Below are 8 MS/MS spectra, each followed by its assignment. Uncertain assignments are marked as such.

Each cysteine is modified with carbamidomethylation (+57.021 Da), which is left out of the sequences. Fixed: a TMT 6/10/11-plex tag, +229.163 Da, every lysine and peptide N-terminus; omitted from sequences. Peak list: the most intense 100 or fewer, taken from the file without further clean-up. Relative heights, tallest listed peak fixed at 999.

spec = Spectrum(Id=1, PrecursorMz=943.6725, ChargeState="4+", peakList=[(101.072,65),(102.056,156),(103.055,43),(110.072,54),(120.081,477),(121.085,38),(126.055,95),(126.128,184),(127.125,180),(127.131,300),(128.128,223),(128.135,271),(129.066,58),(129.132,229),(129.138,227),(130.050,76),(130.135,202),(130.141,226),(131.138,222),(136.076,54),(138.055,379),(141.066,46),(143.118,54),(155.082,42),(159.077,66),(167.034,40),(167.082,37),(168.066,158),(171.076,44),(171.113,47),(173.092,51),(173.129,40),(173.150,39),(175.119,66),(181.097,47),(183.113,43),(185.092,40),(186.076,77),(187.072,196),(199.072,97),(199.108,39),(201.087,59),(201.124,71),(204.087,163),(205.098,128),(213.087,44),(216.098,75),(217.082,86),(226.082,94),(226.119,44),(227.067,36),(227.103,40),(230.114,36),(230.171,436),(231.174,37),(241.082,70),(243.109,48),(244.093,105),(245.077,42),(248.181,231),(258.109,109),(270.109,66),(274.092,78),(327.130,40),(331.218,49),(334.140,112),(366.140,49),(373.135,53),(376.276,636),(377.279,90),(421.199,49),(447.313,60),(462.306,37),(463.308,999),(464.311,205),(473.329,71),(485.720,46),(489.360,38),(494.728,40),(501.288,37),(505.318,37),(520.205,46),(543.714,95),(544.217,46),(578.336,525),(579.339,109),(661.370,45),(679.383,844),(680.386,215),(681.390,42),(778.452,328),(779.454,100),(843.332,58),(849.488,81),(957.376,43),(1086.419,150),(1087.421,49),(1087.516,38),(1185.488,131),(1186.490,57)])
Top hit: unknown

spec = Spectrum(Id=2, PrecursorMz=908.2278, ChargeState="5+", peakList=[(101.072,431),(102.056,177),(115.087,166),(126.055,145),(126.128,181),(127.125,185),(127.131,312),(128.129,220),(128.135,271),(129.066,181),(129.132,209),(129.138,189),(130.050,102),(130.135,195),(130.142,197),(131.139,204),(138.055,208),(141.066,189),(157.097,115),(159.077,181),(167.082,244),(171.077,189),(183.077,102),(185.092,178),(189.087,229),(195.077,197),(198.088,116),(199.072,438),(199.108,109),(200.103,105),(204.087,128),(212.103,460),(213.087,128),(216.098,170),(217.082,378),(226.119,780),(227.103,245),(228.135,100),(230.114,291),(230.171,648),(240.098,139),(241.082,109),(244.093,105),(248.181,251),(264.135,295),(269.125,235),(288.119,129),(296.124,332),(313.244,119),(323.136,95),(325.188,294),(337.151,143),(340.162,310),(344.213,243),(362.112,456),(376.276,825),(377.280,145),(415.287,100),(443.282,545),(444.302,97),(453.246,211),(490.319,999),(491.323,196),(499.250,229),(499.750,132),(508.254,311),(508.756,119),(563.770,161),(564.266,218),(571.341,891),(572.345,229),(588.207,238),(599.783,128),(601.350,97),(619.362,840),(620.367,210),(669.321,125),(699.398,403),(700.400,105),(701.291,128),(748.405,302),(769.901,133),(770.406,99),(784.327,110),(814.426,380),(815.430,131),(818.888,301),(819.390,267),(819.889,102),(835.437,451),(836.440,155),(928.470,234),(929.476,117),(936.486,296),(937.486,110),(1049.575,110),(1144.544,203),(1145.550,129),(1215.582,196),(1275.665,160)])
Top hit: NVQQDNSEAGTQPQVQTDAQQTSQSPPS(+79.97)PELTSEENK selected as M+1 0.95
Modifications: phosphorylation on S28
Explained intensity: 64%
Bonds covered: 17 of 36
Order not shown by the fragments: S7-E8, G10-S25, P26-S28, P29-E30
Interpreted peaks:
  376.276 y1
  490.319 y2
  619.362 y3
  748.405 y4
  835.437 y5
  936.486 y6
  1049.575 y7
  1275.665 y9
  818.888 y12 2+
  344.213 b1
  443.282 b2
  571.341 b3
  699.398 b4
  814.426 b5
  928.470 b6
  1144.544 b8
  1215.582 b9
  601.350 y3-H2O
  769.901 y12-H3PO4 2+
  415.287 a2
  212.103 int(AGT-H2O)
  230.114 int(AGT)
  288.119 int(SEA)
  325.188 int(PQV)
  362.112 int(PPS(+79.97))
  453.246 int(QPQV)
  588.207 int(PPS(+79.97)PE)
  669.321 int(PQVQTD)
  701.291 int(PPS(+79.97)PEL)
  101.072 immonium Q
  102.056 immonium E
  230.171 intact tag
  126.128 reporter
  127.125 reporter
  127.131 reporter
  128.129 reporter
  128.135 reporter
  129.132 reporter
  129.138 reporter
  130.135 reporter
  130.142 reporter
  131.139 reporter
  377.280 y1 M+1
  491.323 y2 M+1
  572.345 b3 M+1
  620.367 y3 M+1
  700.400 b4 M+1
  770.406 y12-H3PO4 2+ M+1
  815.430 b5 M+1
  819.390 y12 2+ M+1
  819.889 y12 2+ M+2
  836.440 y5 M+1
  929.476 b6 M+1
  937.486 y6 M+1
  1145.550 b8 M+1

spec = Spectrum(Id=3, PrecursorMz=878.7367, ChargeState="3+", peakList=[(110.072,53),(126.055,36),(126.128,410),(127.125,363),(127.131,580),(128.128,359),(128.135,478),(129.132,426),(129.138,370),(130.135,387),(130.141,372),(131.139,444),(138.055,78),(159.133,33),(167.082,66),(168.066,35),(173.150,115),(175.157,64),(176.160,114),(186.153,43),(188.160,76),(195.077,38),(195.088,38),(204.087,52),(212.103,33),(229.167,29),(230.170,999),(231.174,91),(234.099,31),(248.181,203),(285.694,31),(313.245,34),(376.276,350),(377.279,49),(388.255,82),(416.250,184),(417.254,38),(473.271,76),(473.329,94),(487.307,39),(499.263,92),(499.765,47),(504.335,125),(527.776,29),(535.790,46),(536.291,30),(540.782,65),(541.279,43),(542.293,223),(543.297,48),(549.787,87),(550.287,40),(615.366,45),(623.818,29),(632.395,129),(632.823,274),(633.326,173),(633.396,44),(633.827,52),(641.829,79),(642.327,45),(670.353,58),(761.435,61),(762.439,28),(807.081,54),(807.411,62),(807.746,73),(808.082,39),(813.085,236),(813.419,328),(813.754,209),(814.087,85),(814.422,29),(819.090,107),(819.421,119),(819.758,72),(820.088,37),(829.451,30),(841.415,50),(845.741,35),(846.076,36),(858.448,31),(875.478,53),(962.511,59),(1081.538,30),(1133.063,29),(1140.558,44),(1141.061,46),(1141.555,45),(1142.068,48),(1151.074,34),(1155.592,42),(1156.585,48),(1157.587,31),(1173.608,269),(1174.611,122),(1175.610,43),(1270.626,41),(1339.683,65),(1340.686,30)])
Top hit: no peptide assigned

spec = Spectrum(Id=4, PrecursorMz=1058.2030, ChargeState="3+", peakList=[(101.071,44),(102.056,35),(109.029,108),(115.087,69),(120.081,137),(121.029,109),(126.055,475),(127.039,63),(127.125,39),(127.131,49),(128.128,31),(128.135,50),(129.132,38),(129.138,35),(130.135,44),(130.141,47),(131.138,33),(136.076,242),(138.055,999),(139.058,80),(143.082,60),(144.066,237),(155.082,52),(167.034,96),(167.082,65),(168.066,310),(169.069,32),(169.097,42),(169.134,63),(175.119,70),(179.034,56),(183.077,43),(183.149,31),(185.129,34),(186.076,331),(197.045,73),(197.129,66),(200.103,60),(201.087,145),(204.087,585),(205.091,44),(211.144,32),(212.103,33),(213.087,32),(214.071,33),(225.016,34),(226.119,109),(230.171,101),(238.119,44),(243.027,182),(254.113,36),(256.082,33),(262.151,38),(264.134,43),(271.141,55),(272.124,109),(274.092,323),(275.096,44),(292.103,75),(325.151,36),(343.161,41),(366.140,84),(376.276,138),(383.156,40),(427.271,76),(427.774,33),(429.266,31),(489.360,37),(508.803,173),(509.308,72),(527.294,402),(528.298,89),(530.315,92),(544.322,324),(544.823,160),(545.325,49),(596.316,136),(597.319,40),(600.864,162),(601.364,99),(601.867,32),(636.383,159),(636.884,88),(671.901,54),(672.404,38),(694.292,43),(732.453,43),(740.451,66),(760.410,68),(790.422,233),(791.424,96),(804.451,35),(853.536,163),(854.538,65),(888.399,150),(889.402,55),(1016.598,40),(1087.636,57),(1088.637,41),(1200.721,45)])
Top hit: QATPLLYALAAEAEAAAQAAEPPS(+79.97)PPASR selected as M+1 0.99
Modifications: phosphorylation on S24
Explained intensity: 28%
Bonds covered: 12 of 28
Order not shown by the fragments: Q1-A2, P4-L5, A10-E21, P25-A27
Interpreted peaks:
  175.119 y1
  262.151 y2
  527.294 y5
  694.292 y6
  888.399 y8
  429.266 b2
  530.315 b3
  740.451 b5
  853.536 b6
  1016.598 b7
  1087.636 b8
  1200.721 b9
  596.316 y6-H3PO4
  790.422 y8-H3PO4
  254.113 int(AAE-H2O)
  271.141 int(AAQ)
  272.124 int(AAE)
  343.161 int(AAEA)
  101.071 immonium Q
  102.056 immonium E
  136.076 immonium Y
  230.171 intact tag
  127.125 reporter
  127.131 reporter
  128.128 reporter
  128.135 reporter
  129.132 reporter
  129.138 reporter
  130.135 reporter
  130.141 reporter
  131.138 reporter
  528.298 y5 M+1
  597.319 y6-H3PO4 M+1
  791.424 y8-H3PO4 M+1
  854.538 b6 M+1
  889.402 y8 M+1
  1088.637 b8 M+1

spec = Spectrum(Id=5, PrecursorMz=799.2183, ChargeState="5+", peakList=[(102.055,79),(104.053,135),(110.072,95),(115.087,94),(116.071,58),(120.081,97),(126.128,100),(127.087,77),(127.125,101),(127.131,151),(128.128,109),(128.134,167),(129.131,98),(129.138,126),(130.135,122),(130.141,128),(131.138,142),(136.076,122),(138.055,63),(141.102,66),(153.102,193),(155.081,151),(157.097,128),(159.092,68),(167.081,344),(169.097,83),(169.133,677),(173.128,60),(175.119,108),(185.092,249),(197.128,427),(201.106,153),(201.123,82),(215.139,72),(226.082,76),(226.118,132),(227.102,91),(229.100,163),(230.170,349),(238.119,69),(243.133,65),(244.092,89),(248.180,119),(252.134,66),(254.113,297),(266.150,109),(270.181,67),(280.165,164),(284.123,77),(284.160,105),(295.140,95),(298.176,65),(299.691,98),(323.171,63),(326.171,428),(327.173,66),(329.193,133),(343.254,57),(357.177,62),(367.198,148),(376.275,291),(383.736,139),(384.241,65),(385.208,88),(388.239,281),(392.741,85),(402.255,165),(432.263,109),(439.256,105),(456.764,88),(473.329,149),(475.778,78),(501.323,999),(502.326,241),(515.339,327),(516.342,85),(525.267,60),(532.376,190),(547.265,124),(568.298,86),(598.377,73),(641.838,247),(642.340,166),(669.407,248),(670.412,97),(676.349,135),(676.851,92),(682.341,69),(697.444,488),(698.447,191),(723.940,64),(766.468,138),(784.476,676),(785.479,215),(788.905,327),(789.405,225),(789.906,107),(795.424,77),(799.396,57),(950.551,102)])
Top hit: none found

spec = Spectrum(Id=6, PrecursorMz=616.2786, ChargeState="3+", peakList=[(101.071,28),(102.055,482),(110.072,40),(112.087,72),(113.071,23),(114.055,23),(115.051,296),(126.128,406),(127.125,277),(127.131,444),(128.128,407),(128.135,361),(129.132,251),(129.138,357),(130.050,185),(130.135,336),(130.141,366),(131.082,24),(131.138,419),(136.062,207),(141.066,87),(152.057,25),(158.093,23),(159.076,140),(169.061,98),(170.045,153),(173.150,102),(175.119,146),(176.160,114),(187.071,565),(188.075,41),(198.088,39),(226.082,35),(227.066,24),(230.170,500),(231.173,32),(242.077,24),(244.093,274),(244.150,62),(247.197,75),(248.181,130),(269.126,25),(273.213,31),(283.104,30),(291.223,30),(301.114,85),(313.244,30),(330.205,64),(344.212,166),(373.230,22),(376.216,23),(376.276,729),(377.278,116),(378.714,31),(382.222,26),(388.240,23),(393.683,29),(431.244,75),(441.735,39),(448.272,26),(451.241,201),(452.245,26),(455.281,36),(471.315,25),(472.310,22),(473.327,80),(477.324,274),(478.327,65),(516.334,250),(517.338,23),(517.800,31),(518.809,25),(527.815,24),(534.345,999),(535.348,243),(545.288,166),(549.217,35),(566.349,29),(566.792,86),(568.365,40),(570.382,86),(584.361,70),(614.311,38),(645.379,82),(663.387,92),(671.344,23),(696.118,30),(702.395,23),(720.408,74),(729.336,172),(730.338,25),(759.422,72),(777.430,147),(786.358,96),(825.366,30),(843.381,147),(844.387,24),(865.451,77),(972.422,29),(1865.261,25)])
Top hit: NSNS(+79.97)DGGEGGEGTK 0.99
Modifications: phosphorylation on S4
Explained intensity: 69%
Bonds covered: 9 of 13
Order not shown by the fragments: S4-E8
Interpreted peaks:
  376.276 y1
  477.324 y2
  534.345 y3
  663.387 y4
  720.408 y5
  777.430 y6
  344.212 b1
  431.244 b2
  545.288 b3
  516.334 y3-H2O
  645.379 y4-H2O
  702.395 y5-H2O
  759.422 y6-H2O
  614.311 b4-H3PO4
  729.336 b5-H3PO4
  786.358 b6-H3PO4
  843.381 b7-H3PO4
  972.422 b8-H3PO4
  226.082 int(GGE-H2O)
  244.093 int(GGE)
  301.114 int(GGEG)
  102.055 immonium E
  230.170 intact tag
  126.128 reporter
  127.125 reporter
  127.131 reporter
  128.128 reporter
  128.135 reporter
  129.132 reporter
  129.138 reporter
  130.135 reporter
  130.141 reporter
  131.138 reporter
  231.173 intact tag M+1
  377.278 y1 M+1
  478.327 y2 M+1
  517.338 y3-H2O M+1
  535.348 y3 M+1
  730.338 b5-H3PO4 M+1
  844.387 b7-H3PO4 M+1

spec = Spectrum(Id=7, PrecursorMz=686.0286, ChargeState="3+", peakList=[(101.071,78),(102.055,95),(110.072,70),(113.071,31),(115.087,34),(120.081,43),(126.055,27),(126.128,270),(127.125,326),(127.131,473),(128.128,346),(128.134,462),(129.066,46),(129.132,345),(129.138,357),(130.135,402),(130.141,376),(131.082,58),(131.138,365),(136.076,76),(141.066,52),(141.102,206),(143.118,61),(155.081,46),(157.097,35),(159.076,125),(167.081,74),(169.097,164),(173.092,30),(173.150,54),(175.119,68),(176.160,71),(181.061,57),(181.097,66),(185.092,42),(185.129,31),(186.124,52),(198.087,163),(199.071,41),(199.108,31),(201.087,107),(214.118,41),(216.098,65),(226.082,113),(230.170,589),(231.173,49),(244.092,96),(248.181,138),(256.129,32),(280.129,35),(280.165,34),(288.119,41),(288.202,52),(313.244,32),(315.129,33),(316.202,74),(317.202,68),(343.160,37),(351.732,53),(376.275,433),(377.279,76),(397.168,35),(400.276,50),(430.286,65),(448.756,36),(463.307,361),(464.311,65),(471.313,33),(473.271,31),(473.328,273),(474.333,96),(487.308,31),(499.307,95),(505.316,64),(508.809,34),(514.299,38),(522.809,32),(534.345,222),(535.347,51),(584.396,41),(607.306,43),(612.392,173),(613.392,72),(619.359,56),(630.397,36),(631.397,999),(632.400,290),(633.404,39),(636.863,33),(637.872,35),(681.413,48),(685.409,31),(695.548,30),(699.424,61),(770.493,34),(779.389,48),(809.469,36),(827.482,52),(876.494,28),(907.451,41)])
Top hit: SIS(+79.97)LSQSAENVPASK 0.75; SISLS(+79.97)QSAENVPASK 0.20
These differ only in where the modification sits.
Interpreted peaks (top candidate):
  376.275 y1
  463.307 y2
  534.345 y3
  631.397 y4
  316.202 y4 2+
  317.202 b1
  430.286 b2
  613.392 y4-H2O
  499.307 b3-H3PO4
  612.392 b4-H3PO4
  699.424 b5-H3PO4
  779.389 b5-H2O
  827.482 b6-H3PO4
  907.451 b6-H2O
  256.129 int(PAS)
  288.119 int(SAE)
  315.129 int(AEN)
  343.160 int(ENV)
  101.071 immonium Q
  102.055 immonium E
  230.170 intact tag
  126.128 reporter
  127.125 reporter
  127.131 reporter
  128.128 reporter
  128.134 reporter
  129.132 reporter
  129.138 reporter
  130.135 reporter
  130.141 reporter
  131.138 reporter
  231.173 intact tag M+1
  377.279 y1 M+1
  464.311 y2 M+1
  535.347 y3 M+1
  632.400 y4 M+1
  633.404 y4 M+2

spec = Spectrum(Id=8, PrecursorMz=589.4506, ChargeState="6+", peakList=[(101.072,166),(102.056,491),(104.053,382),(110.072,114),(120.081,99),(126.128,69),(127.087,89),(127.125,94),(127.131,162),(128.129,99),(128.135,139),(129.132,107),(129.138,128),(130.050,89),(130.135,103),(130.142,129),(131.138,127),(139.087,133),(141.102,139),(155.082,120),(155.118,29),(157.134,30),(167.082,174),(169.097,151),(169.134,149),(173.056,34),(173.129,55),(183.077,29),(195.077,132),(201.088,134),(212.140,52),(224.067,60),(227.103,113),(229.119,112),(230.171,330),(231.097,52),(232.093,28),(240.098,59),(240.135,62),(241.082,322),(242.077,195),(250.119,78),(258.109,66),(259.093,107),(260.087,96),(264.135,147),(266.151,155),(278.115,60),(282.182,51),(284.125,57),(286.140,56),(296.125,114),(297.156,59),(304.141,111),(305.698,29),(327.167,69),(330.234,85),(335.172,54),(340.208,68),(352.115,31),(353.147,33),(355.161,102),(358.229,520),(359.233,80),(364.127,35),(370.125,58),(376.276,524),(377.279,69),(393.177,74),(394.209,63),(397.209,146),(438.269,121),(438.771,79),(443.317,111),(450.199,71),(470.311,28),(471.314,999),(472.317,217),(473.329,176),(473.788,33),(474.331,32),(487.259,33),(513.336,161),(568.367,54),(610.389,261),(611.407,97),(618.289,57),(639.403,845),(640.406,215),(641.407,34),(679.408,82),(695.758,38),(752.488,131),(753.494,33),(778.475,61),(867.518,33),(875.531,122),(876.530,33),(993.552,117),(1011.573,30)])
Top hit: QLPALDGSLMGPES(+79.97)PPAQEEEAPVS(+79.97)PHK selected as M+2 0.80; QLPALDGS(+79.97)LMGPESPPAQEEEAPVS(+79.97)PHK selected as M+2 0.10; QLPALDGSLMGPES(+79.97)PPAQ(+0.98)EEEAPVS(+79.97)PHK selected as M+1 0.05
Interpreted peaks (top candidate):
  376.276 y1
  513.336 y2
  610.389 y3
  305.698 y3 2+
  487.259 y6 2+
  358.229 b1
  471.314 b2
  568.367 b3
  639.403 b4
  752.488 b5
  867.518 b6
  1011.573 b8
  679.408 y4-H3PO4
  340.208 y4-H3PO4 2+
  778.475 y5-H3PO4
  875.531 y6-H3PO4
  438.269 y6-H3PO4 2+
  473.788 y7-H3PO4 2+
  993.552 b8-H2O
  330.234 a1
  443.317 a2
  611.407 a4
  127.087 int(GP-CO)
  141.102 int(PA-CO)
  155.082 int(GP)
  169.097 int(PA)
  173.056 int(DG)
  183.077 int(EA-H2O)
  201.088 int(EA)
  227.103 int(PE)
  229.119 int(LD)
  231.097 int(EE-CO)
  240.098 int(QE-H2O)
  241.082 int(EE-H2O)
  242.077 int(DGS-H2O)
  258.109 int(QE)
  259.093 int(EE)
  260.087 int(DGS)
  266.151 int(PPA)
  282.182 int(LPA)
  284.125 int(GPE)
  286.140 int(LDG)
  297.156 int(PAQ)
  364.127 int(PVS(+79.97))
  394.209 int(PPAQ)
  397.209 int(PALD)
  101.072 immonium Q
  102.056 immonium E
  104.053 immonium M
  110.072 immonium H
  230.171 intact tag
  126.128 reporter
  127.125 reporter
  127.131 reporter
  128.129 reporter
  128.135 reporter
  129.132 reporter
  129.138 reporter
  130.135 reporter
  130.142 reporter
  131.138 reporter
  359.233 b1 M+1
  377.279 y1 M+1
  438.771 y6-H3PO4 2+ M+1
  472.317 b2 M+1
  640.406 b4 M+1
  641.407 b4 M+2
  753.494 b5 M+1
  876.530 y6-H3PO4 M+1

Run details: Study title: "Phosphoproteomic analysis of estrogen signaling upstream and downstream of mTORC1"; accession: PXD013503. The sample derives from Homo sapiens. For these measurements the instrument was Q Exactive.